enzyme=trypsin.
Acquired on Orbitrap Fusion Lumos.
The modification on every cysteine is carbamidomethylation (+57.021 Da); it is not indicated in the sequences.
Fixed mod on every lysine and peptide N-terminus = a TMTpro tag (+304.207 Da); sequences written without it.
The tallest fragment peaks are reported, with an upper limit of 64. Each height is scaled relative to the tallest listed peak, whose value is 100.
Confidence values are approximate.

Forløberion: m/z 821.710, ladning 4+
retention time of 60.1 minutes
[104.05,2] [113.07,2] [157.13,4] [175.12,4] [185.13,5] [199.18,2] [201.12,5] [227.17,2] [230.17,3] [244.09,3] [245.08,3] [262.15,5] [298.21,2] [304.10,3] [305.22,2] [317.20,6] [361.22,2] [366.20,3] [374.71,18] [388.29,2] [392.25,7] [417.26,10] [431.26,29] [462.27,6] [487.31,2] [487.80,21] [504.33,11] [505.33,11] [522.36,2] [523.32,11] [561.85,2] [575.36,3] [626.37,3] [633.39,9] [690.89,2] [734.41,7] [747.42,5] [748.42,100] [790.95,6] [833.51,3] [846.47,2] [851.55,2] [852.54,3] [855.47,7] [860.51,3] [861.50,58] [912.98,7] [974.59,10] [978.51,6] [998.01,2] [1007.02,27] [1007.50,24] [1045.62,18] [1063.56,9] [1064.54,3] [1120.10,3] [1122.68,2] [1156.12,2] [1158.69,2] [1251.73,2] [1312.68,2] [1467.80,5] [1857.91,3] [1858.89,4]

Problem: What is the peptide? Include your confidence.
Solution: SLQDIIAILGMDELSEEDKLTVSR
Probability: 0.99

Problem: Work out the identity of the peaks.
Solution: [(748.42, "b4"), (861.50, "b5"), (1007.02, "y15^2"), (1045.62, "b7"), (505.33, "b2"), (504.33, "y6^2"), (974.59, "b6"), (633.39, "b3"), (1063.56, "y16^2"), (392.25, "b1"), (912.98, "y13^2"), (734.41, "y10^2"), (855.47, "y12^2"), (462.27, "y4"), (790.95, "y11^2"), (978.51, "y14^2"), (262.15, "y2"), (1467.80, "y10"), (185.13, "int IA"), (201.12, "int LS"), (157.13, "int IA-28"), (175.12, "y1"), (833.51, "a5"), (244.09, "int QD"), (1120.10, "y17^2"), (245.08, "int DE"), (626.37, "y8^2"), (304.10, "int GMD"), (575.36, "y5"), (199.18, "int II-28"), (998.01, "y15-18^2"), (305.22, "cleaved tag"), (690.89, "y9^2"), (298.21, "int IIA"), (561.85, "y7^2"), (104.05, "immonium M"), (1251.73, "y8"), (227.17, "int II"), (361.22, "y3"), (1122.68, "y7")]

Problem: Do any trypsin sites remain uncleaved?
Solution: Yes: after K19 (1 in all).

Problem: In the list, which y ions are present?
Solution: y1, y2, y3, y4, y5, y6, y7, y8, y9, y10, y11, y12, y13, y14, y15, y16 and y17.